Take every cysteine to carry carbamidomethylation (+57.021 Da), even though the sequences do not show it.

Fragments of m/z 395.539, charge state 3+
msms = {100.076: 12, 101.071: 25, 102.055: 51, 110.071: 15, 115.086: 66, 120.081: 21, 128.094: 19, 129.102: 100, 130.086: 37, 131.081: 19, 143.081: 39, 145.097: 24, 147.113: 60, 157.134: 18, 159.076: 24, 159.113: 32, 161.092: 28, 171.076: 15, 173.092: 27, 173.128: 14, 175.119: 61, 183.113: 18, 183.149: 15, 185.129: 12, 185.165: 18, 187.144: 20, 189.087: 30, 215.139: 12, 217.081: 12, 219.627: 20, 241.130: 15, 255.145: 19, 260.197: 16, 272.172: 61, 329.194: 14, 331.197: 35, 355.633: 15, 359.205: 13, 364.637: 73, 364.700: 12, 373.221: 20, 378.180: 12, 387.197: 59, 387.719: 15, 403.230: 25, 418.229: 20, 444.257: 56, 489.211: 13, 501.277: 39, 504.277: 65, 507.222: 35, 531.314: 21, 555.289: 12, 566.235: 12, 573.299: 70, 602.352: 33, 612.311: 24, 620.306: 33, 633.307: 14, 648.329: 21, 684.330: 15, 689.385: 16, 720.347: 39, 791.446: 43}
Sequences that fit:
1. TREPQEATPR: 0.99
PTMs: none
Molecular formula: C48H81N17O18
Monoisotopic mass: 1183.5945 Da
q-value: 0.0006
Ion assignments: y1 (175.119); y2 (272.172); y3 (373.221); y4 (444.257); y5 (573.299); b3 (387.197); b5 (612.311); y2-NH3 (255.145); y5-H2O (555.289); y6-NH3 (684.330); b2-NH3 (241.130); a3 (359.205); immonium Q (101.071); immonium E (102.055)

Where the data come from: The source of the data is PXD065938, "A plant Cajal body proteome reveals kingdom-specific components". The biological source of the sample is Nicotiana benthamiana. The digest was prepared with trypsin. Processing: isotope clusters collapsed and converted to charge 1; other peaks left as measured.